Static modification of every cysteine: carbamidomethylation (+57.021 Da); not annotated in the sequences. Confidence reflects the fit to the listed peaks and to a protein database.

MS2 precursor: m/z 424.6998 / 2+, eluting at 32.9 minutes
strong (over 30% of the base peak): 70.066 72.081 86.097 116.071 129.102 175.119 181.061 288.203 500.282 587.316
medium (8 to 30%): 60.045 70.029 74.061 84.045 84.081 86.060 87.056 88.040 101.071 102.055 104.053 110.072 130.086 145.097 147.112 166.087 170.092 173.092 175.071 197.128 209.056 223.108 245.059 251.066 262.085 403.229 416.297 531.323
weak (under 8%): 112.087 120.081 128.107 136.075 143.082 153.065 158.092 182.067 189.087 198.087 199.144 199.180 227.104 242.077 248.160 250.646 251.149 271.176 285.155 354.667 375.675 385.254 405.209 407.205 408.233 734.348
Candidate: NM(ox)SPDLR, probability 0.99
Molecular formula: C33H57N11O13S | Calculated mass: 847.3858 Da | Error: -0.9 ppm | Explained intensity: 46% | Cleavages seen: 6 of 6 | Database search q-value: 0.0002 | From protein: Gamma-adducin (Add3, Q9QYB5) | Stretches of unproven order: none
Fragment ions: imm S 60.045, imm P 70.066, imm L/I 86.097, a(1) 87.056, imm D 88.040, imm M 104.053, imm R-NH3 112.087, y(1)-NH3 158.092, y(1) 175.119, b(2)-CH4SO 198.087, b(2)-NH3 245.059, y(4)^2 250.646, b(2) 262.085, y(2)-NH3 271.176, y(5)-H2O^2 285.155, y(2) 288.203, y(3) 403.229, y(4) 500.282, y(5) 587.316, y(6) 734.348

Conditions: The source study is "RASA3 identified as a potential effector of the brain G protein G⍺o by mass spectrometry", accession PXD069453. The sample was sourced from Mus musculus. Proteins were proteolysed with trypsin. Instrument of acquisition: Q Exactive Plus.